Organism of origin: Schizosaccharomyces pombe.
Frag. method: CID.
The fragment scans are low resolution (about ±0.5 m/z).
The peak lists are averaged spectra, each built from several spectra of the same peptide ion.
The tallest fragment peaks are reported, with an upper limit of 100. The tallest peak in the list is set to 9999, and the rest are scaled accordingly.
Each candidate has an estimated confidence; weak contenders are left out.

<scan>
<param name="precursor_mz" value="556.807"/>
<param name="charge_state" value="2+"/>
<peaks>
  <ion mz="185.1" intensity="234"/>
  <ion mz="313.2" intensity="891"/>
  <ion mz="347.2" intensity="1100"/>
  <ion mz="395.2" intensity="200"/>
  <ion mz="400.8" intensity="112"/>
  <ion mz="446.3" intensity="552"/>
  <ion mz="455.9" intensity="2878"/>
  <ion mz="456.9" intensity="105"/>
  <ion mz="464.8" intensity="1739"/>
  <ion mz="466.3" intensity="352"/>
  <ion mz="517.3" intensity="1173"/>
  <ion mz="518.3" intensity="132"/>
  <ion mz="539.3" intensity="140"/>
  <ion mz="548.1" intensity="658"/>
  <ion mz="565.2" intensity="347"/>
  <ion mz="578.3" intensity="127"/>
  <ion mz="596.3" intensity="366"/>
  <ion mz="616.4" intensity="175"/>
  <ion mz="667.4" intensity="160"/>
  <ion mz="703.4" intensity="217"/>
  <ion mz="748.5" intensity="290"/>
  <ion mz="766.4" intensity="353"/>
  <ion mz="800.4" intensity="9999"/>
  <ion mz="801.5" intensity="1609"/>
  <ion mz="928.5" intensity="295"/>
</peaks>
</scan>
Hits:
  LAQPSVAVGDR - 99%
Chemical formula: C47H81N15O16; Bonds covered: 7 of 10; Protein match: 10 kDa heat shock protein, mitochondrial (hsp10, O59804); Residues: 62-72; Organism: Schizosaccharomyces pombe
Peak labels:
800.4  y8
455.9  y9-H2O 2+
464.8  y9 2+
801.5  y8 13C
517.3  y5
347.2  y3
313.2  b3
446.3  y4
596.3  b6
766.4  b8
928.5  y9
748.5  b8-H2O
185.1  b2
703.4  y7
616.4  y6
667.4  b7
518.3  y5 13C
578.3  b6-H2O